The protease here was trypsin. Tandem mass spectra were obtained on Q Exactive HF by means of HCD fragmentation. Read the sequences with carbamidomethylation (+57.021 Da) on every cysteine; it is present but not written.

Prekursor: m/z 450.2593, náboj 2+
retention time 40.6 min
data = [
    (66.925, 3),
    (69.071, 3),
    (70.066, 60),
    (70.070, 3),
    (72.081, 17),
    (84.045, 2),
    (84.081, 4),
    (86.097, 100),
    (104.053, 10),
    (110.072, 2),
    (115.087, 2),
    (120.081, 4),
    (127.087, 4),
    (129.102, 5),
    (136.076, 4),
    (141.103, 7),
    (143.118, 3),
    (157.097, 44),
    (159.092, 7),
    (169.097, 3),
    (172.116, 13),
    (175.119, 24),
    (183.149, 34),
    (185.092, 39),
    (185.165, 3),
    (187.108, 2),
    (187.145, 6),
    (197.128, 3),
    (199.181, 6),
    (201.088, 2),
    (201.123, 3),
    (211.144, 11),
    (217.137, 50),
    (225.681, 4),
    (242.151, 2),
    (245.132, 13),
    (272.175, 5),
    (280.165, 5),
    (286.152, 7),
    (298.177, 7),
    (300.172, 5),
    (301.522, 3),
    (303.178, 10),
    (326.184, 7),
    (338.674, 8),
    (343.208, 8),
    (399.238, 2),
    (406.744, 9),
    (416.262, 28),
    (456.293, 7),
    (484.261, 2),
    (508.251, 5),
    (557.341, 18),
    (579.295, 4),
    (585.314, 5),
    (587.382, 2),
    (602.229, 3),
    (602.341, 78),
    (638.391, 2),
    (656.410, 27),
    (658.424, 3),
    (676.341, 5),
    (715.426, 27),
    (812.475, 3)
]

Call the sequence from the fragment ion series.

Taking the precursor at m/z 450.2593 with its charge of 2+, we get a neutral mass of 898.504 Da.

In the y series, reading runs from the C-terminus and begins at water plus a proton (19.018):
y1 175.119: +156.101 = R
y2 303.178: +128.059 = Q
y3 416.262: +113.084 = L/I
y4 602.341: +186.079 = W
y5 715.426: +113.085 = L/I
y6 812.475: +97.049 = P
Spacing between the final y ion and MH+: 87.04 = S

From the N-terminus, the b series, with one proton (1.007) as its origin:
b2 185.092: +184.085 = possibly P + S (order not shown)
b3 298.177: +113.085 = L/I

Match: SPIWLQR, calculated mass 898.502 Da. These steps cannot tell L from I.

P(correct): 99%
Identified fragments: 175.119 [y1], 303.178 [y2], 416.262 [y3], 602.341 [y4], 715.426 [y5], 812.475 [y6], 406.744 [y6++], 185.092 [b2], 298.177 [b3], 286.152 [y2-NH3], 399.238 [y3-NH3], 585.314 [y4-NH3], 280.165 [b3-H2O], 157.097 [a2], 183.149 [internal PI-CO], 211.144 [internal PI], 242.151 [internal LQ], 272.175 [internal IW-CO], 300.172 [internal IW], 70.066 [imm P], 84.045 [imm Q-NH3], 86.097 [imm L/I], 159.092 [imm W]